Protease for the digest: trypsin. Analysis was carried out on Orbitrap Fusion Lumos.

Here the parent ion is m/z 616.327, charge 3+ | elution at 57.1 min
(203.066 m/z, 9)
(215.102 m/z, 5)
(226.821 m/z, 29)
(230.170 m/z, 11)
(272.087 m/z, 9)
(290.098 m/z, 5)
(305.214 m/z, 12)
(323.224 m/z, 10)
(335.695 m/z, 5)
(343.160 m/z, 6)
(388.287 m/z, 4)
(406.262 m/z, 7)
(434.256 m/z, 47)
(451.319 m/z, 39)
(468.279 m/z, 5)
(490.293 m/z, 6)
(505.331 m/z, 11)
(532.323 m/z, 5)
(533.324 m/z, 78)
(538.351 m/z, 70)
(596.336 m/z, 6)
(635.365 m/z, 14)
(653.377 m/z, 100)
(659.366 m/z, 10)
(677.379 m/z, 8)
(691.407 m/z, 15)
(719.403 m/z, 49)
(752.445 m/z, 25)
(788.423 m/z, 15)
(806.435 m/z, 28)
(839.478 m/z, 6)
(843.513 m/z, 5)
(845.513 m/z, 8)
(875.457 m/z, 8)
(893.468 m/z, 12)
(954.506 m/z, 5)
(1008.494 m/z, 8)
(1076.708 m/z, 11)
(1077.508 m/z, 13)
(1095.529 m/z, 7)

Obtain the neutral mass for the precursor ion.
That works out to 1845.959 Da: (m/z − 1.00728) × 3.

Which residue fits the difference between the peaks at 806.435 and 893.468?
Gap of 87.033 observed, consistent with residue mass 87.032 for serine (S).

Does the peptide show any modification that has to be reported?
Yes. On the peptide: a TMTpro tag on the N-terminus, deamidation on N6 and a TMTpro tag on K11.

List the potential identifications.
(+304.21)-EVWSSN(+0.98)SVDSK(+304.21)
Estimated confidence: high

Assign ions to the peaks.
653.377 y(3)+ | 533.324 b(2)+ | 538.351 y(2)+ | 719.403 b(3)+ | 434.256 b(1)+ | 451.319 y(1)+ | 806.435 b(4)+ | 752.445 y(4)+ | 788.423 b(4)-H2O+ | 691.407 a(3)+ | 635.365 y(3)-H2O+ | 1077.508 b(7)-H2O+ | 893.468 b(5)+ | 305.214 tag ion | 505.331 a(2)+ | 272.087 SSN(+0.98)-H2O internal | 203.066 SN(+0.98) internal | 875.457 b(5)-H2O+ | 1008.494 b(6)+ | 1095.529 b(7)+ | 406.262 a(1)+ | 839.478 y(5)+ | 215.102 VD internal | 954.506 y(6)+ | 290.098 SSN(+0.98) internal

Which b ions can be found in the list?
b1, b2, b3, b4, b5, b6 and b7.

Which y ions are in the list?
y1, y2, y3, y4, y5 and y6.